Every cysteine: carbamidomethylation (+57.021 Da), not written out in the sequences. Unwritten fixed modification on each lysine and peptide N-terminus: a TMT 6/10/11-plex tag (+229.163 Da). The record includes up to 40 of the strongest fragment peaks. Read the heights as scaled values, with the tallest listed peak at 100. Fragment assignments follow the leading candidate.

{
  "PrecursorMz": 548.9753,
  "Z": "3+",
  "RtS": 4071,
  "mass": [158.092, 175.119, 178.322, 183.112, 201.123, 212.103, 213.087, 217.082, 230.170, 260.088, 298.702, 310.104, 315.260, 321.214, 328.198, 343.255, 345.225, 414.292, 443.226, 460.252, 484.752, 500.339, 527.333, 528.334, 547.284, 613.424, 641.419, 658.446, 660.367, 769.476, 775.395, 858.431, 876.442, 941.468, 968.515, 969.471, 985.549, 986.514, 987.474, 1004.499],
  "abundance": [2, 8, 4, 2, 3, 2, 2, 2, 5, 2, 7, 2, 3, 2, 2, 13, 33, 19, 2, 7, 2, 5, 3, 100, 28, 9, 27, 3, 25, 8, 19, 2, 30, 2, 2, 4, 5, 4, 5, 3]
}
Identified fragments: 175.119 y1 +R | 345.225 y3 +GL | 460.252 y4 +D | 547.284 y5 +S | 660.367 y6 +L | 775.395 y7 +D | 876.442 y8 +T | 1004.499 y9 +Q | 343.255 b1 +I | 414.292 b2 +A | 528.334 b3 +N | 641.419 b4 +L | 769.476 b5 +Q | 985.549 b7 +TD | 158.092 y1-NH3 | 328.198 y3-NH3 | 443.226 y4-NH3 | 858.431 y8-H2O | 987.474 y9-NH3 | 315.260 a1 | 500.339 a3 | 613.424 a4 | 183.112 internal LS-H2O | 201.123 internal LS | 217.082 internal TD | 260.088 internal SDG | 230.170 tag ion
Rank 1: IANLQTDLSDGLR - 99%
Elemental formula: C67[13C]4H122N19[15N]O24; Theoretical neutral mass: 1643.9045 Da; Precursor mass error: -0.3 ppm; Matched intensity: 91%; Bond coverage: 11 of 12; Protein: Filamin-A (FLNA, P21333); Neutral mass: 1643.904 Da; Stretches of unproven order: G11-L12

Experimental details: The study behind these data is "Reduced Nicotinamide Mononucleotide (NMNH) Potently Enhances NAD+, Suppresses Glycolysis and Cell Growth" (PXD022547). Sample organism: Homo sapiens. The sample: material: cultured cells. Cleaved with trypsin. The instrument in this experiment was Orbitrap Fusion Lumos; ions were fragmented by HCD.